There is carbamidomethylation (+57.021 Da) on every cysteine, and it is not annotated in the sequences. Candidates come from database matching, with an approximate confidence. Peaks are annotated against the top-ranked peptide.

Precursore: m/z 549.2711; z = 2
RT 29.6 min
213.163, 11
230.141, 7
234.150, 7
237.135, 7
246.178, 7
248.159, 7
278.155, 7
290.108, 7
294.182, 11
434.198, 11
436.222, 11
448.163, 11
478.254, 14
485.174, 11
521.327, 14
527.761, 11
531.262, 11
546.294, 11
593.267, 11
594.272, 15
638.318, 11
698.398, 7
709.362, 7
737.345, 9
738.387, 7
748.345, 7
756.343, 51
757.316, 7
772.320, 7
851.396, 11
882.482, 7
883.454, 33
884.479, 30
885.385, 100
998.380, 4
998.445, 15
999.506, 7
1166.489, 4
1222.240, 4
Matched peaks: b2 213.163, y2 248.159, y7-H2O++ 434.198, y4 478.254, y5 593.267, y6 756.343, y7 885.385
Likeliest peptide: VLEYDTETK
Probability: 99%
Competing matches: nothing close
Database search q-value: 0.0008; Measured neutral mass: 1096.528 Da; Residues whose order the peaks leave open: V1-L2, T6-E7, T8-K9

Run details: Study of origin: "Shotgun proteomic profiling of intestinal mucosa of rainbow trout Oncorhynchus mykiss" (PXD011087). Species sampled: Oncorhynchus mykiss. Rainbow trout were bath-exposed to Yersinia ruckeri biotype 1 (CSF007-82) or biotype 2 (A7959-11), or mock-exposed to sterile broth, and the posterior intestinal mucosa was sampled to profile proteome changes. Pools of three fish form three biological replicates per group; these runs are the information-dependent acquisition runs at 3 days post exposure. Recorded for this sample: material: posterior intestinal mucosa; treatment: mock exposure (sterile tryptic soya broth); time: 3 days post exposure; extract: FASP tryptic digest. Cleaved with trypsin. Data were collected on TripleTOF 5600.